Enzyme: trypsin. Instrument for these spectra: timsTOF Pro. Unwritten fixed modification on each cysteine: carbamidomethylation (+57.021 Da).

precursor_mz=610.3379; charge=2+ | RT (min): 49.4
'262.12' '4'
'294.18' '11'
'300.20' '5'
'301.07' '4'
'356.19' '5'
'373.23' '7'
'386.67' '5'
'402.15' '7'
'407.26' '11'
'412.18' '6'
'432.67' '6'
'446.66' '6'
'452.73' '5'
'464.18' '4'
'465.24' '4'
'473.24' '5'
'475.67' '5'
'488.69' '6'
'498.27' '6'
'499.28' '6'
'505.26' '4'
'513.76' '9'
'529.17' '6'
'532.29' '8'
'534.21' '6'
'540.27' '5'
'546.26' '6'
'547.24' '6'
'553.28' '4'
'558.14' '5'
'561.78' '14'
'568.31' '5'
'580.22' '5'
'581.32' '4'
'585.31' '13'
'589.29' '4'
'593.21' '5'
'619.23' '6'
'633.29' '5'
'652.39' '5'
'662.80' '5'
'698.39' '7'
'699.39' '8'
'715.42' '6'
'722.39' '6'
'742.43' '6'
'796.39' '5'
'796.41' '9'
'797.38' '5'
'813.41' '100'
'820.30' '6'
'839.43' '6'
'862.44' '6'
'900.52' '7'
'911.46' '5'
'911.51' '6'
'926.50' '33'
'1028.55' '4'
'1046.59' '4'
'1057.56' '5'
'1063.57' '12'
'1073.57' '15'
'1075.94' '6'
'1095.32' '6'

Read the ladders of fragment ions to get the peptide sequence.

Converting the precursor at m/z 610.3379 (2+) to neutral mass gives 1218.661 Da.

y ladder as read from the C-terminus, with water plus a proton (19.018) as the base:
y2 294.18: +275.16 = perhaps F + K (order unknown)
y3 407.26: +113.08 = L/I
y? 1063.57: +656.31 = a gap that this step does not resolve
Whole peptide (MH+) minus the last y ion: 156.10 = R

Beginning at a proton (1.007), read the b ions from the N-terminus:
b? 498.27: +497.26 = a gap that this step does not resolve
b? 585.31: +87.04 = S
b? 698.39: +113.08 = L/I
b? 813.41: +115.02 = D
b? 926.50: +113.09 = L/I
b? 1073.57: +147.07 = F
Final b -> MH+ less water: 128.09 = K

From b 498.27, y 1063.57 and the neutral mass: 341.16 = a gap that this step does not resolve

Result: R[gap 341.16]SLDLFK, incomplete where a mass is shown. Leu and Ile weigh the same, so both are written L.

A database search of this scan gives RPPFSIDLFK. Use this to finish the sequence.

341.16 Da is PPF, whose residues add up to 341.174.
Peptide mass: 1218.676 Da (calculated).

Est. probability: 0.99
Peak assignments: {"294.18": "y_2 +FK", "407.26": "y_3 +L", "1063.57": "y_9", "532.29": "y_9++", "498.27": "b_4", "585.31": "b_5 +S", "698.39": "b_6 +I", "813.41": "b_7 +D", "926.50": "b_8 +L", "1073.57": "b_9 +F", "505.26": "y_4-NH3", "796.39": "b_7-NH3"}